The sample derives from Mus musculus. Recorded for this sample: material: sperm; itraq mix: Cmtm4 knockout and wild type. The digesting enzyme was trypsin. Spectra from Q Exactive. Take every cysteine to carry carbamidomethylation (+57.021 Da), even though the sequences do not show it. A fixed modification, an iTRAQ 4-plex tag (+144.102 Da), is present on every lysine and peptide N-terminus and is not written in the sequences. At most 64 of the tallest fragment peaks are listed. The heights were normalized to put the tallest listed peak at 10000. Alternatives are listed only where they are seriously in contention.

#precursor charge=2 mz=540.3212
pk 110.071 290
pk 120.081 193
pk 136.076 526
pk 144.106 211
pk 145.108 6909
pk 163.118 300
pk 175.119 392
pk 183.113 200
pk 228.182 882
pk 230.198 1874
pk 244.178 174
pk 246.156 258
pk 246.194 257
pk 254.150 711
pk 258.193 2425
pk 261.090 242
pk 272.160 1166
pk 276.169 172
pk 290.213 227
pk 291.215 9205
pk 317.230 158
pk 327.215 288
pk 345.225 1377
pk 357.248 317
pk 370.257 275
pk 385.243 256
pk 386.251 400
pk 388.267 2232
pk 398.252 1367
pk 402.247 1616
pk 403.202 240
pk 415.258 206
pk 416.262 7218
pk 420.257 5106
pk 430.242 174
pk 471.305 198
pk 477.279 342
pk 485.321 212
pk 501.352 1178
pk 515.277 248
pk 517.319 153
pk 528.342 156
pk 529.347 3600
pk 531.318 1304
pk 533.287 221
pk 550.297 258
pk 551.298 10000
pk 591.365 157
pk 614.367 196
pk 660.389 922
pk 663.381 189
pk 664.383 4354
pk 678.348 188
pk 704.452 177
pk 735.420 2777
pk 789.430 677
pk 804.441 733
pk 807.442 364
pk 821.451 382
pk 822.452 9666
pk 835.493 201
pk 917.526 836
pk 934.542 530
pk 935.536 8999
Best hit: LSAIMEK [0.99]
Mods: only the fixed ones
Formula: C42[13C]6H86N10[15N]2O13S
Theoretical neutral mass: 1078.6300 Da
Mass error: -2.0 ppm
Share of listed intensity explained: 80%
Bond coverage: 6 of 6
Protein match: Adenylate kinase isoenzyme 1 (Ak1, Q9R0Y5)
Order taken from the database: none
Ions assigned: whole tag (145.108) | a1 (230.198) | internal SAI-H2O (254.150) | b1 (258.193) | internal ME (261.090) | internal SAI (272.160) | y1 (291.215) | a2 (317.230) | b2-H2O (327.215) | b2 (345.225) | a3 (388.267) | b3-H2O (398.252) | y2-H2O (402.247) | internal SAIM (403.202) | b3 (416.262) | y2 (420.257) | a4 (501.352) | b4 (529.347) | prec-H2O^2+ (531.318) | y3-H2O (533.287) | y3 (551.298) | b5 (660.389) | y4 (664.383) | y5 (735.420) | b6 (789.430) | y6-H2O (804.441) | y6 (822.452)